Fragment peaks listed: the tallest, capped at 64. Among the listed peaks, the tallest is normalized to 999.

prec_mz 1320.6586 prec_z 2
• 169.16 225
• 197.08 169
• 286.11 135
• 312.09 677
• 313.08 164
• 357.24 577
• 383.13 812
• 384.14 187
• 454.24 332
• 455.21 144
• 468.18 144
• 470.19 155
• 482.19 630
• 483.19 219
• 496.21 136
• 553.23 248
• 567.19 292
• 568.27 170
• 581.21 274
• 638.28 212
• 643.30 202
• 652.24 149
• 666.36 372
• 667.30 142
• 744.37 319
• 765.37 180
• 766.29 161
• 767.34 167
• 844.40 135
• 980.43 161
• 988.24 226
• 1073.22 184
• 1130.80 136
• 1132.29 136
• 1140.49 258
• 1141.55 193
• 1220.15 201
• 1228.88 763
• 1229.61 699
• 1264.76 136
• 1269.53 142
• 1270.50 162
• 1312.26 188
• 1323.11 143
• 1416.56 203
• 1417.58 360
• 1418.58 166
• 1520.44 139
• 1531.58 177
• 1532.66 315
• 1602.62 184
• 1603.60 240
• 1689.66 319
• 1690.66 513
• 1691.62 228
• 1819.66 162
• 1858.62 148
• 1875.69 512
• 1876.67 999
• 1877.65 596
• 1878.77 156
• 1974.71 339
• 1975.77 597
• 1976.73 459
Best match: LAPVDAVVGESADFEC[Carbamidomethyl]HVTGTQPIK [99%]
Modifications: carbamidomethylation on C16 | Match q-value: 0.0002 | Protein: Titin (TTN, Q8WZ42) | Position in protein: 9086-9110 | Observed mass: 2639.303 Da | Order not shown by the fragments: L1-A2, P3-V4, G9-E10, H17-V18, G20-Q22, P23-K25
Ion assignments:
• 169.16 225 none
• 197.08 169 none
• 286.11 135 none
• 312.09 677 none
• 313.08 164 none
• 357.24 577 y3+
• 383.13 812 none
• 384.14 187 none
• 454.24 332 none
• 455.21 144 none
• 468.18 144 a5+ or y4-NH3+
• 470.19 155 none
• 482.19 630 none
• 483.19 219 none
• 496.21 136 b5+
• 553.23 248 none
• 567.19 292 b6+
• 568.27 170 none
• 581.21 274 none
• 638.28 212 a7+
• 643.30 202 y6+
• 652.24 149 none
• 666.36 372 b7+
• 667.30 142 b7+ isotope
• 744.37 319 y7+
• 765.37 180 b8+
• 766.29 161 none
• 767.34 167 none
• 844.40 135 none
• 980.43 161 y9+
• 988.24 226 y18++
• 1073.22 184 y20++
• 1130.80 136 y21++
• 1132.29 136 none
• 1140.49 258 y10+
• 1141.55 193 y10+ isotope
• 1220.15 201 none
• 1228.88 763 y23++
• 1229.61 699 none
• 1264.76 136 none
• 1269.53 142 y11+
• 1270.50 162 none
• 1312.26 188 none
• 1323.11 143 none
• 1416.56 203 y12+
• 1417.58 360 none
• 1418.58 166 none
• 1520.44 139 none
• 1531.58 177 y13+
• 1532.66 315 none
• 1602.62 184 y14+
• 1603.60 240 none
• 1689.66 319 y15+
• 1690.66 513 none
• 1691.62 228 none
• 1819.66 162 none
• 1858.62 148 none
• 1875.69 512 y17+
• 1876.67 999 none
• 1877.65 596 none
• 1878.77 156 none
• 1974.71 339 y18+
• 1975.77 597 none
• 1976.73 459 none

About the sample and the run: The sample originates from Homo sapiens. Cryosections lysed in SDS buffer with sonication, reduced (TCEP), alkylated (IAA), S-Trap trypsin digestion; nano-LC C18 120 min gradient, DIA acquisition on Orbitrap with iRT standards; MaxQuant library-based LFQ. Sample conditions: material: skeletal muscle biopsy; clinical group: healthy (no neuromuscular disorder); extract: whole tissue protein lysate, tryptic digest. Cleaved with trypsin. The peptide ions were fragmented by HCD; the mass spectrometer was Orbitrap Fusion Lumos. Expect fragment mass errors of up to 0.5 m/z.